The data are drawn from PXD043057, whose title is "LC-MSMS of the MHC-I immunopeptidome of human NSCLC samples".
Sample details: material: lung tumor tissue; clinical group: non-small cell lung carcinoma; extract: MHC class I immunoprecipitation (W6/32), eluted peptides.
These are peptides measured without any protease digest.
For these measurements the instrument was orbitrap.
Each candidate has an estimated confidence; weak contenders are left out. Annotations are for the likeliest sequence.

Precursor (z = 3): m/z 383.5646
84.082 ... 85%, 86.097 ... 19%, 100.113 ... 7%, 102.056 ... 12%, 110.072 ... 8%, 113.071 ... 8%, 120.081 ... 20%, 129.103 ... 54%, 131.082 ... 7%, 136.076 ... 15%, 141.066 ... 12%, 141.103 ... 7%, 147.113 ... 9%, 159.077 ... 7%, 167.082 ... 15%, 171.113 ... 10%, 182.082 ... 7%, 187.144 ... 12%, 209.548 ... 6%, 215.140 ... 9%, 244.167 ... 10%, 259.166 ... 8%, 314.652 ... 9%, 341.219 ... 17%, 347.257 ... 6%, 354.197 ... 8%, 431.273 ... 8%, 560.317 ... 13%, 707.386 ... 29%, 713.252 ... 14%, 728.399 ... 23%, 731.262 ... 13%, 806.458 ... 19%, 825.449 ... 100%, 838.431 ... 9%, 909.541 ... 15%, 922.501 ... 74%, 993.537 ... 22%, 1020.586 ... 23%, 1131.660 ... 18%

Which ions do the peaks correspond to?
147.113 (y1), 431.273 (y3), 560.317 (y4), 707.386 (y5), 354.197 (y5²⁺), 806.458 (y6), 1020.586 (y8), 129.103 (y1-H2O), 84.082 (K-NH3 immonium), 86.097 (L/I immonium), 102.056 (E immonium), 120.081 (F immonium)

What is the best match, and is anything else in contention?
KTLVFEQRK
Confidence in the match: 0.99
Could also be: -